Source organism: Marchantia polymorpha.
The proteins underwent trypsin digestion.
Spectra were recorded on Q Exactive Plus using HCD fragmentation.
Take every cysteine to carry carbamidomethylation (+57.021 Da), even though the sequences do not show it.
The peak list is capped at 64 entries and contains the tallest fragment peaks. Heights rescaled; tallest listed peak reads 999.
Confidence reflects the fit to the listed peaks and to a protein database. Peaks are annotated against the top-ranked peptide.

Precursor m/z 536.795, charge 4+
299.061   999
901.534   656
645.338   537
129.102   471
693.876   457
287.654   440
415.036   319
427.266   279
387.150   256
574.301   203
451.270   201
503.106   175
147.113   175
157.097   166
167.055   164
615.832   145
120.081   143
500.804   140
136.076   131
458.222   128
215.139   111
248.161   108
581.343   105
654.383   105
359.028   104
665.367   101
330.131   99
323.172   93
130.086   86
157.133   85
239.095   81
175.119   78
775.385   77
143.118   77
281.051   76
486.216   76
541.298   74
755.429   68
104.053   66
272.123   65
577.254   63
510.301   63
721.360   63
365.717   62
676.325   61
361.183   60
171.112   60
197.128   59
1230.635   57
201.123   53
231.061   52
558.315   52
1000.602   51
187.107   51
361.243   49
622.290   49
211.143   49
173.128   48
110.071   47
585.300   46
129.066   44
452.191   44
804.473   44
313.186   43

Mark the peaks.
147.113: y1
248.161: y2
361.243: y3
804.473: y7
901.534: y8
451.270: y8 2+
1000.602: y9
500.804: y9 2+
558.315: y10 2+
615.832: y11 2+
665.367: y12 2+
693.876: y13 2+
427.266: b4
574.301: b5
287.654: b5 2+
645.338: b6
323.172: b6 2+
129.102: y1-H2O
130.086: y1-NH3
120.081: b2-H2O 2+
510.301: b5-CH4SO
581.343: b6-CH4SO
143.118: internal-AV-CO
157.097: internal-GV
171.112: internal-AV
197.128: internal-VP
215.139: internal-LT
231.061: internal-DD
272.123: internal-GVD
313.186: internal-PSK
330.131: internal-VDD
387.150: internal-GVDD
541.298: internal-PSKEV
654.383: internal-PSKEVL
104.053: imm. M

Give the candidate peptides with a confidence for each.
KQAVM(+15.99)AIGVDDVPSKEVLTK, 0.99

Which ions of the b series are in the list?
b4, b5 and b6.